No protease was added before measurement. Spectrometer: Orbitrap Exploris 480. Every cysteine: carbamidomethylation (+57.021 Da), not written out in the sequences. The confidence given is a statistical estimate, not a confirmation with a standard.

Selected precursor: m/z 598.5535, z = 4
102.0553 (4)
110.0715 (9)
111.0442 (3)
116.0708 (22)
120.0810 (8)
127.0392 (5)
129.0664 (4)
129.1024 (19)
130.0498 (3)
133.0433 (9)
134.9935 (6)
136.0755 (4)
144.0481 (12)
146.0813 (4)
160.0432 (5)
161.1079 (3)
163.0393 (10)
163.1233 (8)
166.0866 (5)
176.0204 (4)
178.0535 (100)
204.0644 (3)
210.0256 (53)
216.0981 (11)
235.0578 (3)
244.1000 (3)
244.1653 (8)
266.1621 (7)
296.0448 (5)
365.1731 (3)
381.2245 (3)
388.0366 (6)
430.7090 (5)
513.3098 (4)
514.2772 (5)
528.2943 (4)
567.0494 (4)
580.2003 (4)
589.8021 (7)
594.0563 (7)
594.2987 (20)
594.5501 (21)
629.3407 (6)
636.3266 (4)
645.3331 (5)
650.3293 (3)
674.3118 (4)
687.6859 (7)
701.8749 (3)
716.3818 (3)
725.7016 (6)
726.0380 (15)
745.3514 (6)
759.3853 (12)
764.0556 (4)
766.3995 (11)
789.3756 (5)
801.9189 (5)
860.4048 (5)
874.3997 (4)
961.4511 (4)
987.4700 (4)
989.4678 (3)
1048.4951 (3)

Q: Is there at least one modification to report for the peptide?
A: No.

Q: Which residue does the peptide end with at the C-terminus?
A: P = proline.

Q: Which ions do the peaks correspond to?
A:
  116.0708 y1 +P
  244.1653 y2 +K
  381.2245 y3 +H
  528.2943 y4 +F
  629.3407 y5 +T
  789.3756 y6 +C
  726.0380 y18+++
  764.0556 y19+++ +N
  216.0981 b2 +TN
  860.4048 b7
  430.7090 b7++
  961.4511 b8 +T
  1048.4951 b9 +S
  645.3331 b11++ +KL
  701.8749 b12++ +L
  766.3995 b13++ +E
  801.9189 b14++ +A
  759.3853 b19+++
  636.3266 b11-H2O++
  594.0563 p-H2O++++
  594.2987 p-NH3++++
  514.2772 internal TFHK
  102.0553 imm. E
  110.0715 imm. H
  120.0810 imm. F
  133.0433 imm. C(cam)
  594.5501 p-NH3++++ iso1

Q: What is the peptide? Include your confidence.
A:
1. TNLRQCSTSKLLEACTFHKP, high, 99%

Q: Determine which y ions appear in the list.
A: y1, y2, y3, y4, y5, y6, y18 and y19.